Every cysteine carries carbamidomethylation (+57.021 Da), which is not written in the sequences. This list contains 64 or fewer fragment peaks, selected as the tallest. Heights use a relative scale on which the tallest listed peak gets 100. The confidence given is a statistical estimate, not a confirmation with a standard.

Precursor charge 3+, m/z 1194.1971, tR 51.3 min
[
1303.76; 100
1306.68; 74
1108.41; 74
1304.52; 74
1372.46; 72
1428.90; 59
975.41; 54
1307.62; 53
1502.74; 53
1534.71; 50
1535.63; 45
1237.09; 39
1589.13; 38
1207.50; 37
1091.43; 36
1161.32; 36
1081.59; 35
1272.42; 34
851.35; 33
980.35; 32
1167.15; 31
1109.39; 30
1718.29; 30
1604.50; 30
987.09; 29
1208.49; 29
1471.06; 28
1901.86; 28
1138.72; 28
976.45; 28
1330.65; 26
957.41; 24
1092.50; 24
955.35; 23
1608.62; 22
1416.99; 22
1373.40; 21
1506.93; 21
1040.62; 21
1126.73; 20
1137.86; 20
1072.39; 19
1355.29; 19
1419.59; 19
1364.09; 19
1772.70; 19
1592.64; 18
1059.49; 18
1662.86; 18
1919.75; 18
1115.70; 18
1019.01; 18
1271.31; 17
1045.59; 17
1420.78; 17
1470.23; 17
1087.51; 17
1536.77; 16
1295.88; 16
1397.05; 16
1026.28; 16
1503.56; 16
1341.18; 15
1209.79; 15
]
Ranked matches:
1. EEFTAFLHPEEYDYM(+15.99)KDIVVQETMEDIDK	fairly high
Mods: oxidation on M15 | Elemental formula: C159H234N34O56S2 | Explained intensity: 56% | Bond coverage: 13 of 28 | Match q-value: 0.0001 | Organism: Homo sapiens | Measured neutral mass: 3579.569 Da | Order not fixed by the main ion series: E1-F6, P9-E11, Y12-D13, Y14-M15, T23-K29
Peaks accounted for: 1303.76 y21++; 1306.68 y11+; 1108.41 y9+; 1372.46 y22++; 1428.90 y23++; 975.41 b8+; 1307.62 y11+ M+1; 1534.71 y13+; 1535.63 y13+ M+1; 1237.09 b20++; 1207.50 y10+; 1091.43 y9-NH3+; 1081.59 b17++; 851.35 y7+; 980.35 y8+; 1109.39 y9+ M+1; 987.09 y16++; 1208.49 y10+ M+1; 976.45 b8+ M+1; 1330.65 b11+; 957.41 b8-H2O+; 1092.50 y9-NH3+ M+1; 1608.62 b13+; 1137.86 b18++; 1072.39 b9+ or b17-H2O++; 1419.59 y12+; 1662.86 y14+; 1420.78 y12+ M+1

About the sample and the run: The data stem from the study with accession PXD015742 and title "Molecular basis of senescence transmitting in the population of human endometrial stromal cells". organism=Homo sapiens. Conditions of this sample: strain: endometrial stromal cells from menstrual blood; material: conditioned medium (secretome); treatment: sublethal H2O2 oxidative stress (senescent); time: 7 days after oxidative stress; medium: serum-free DMEM/F12, 16 h conditioning. The sample was digested using trypsin. What were the spectra measured on? LTQ Orbitrap Velos. Fragment masses are of low resolution, good to about 0.5 m/z.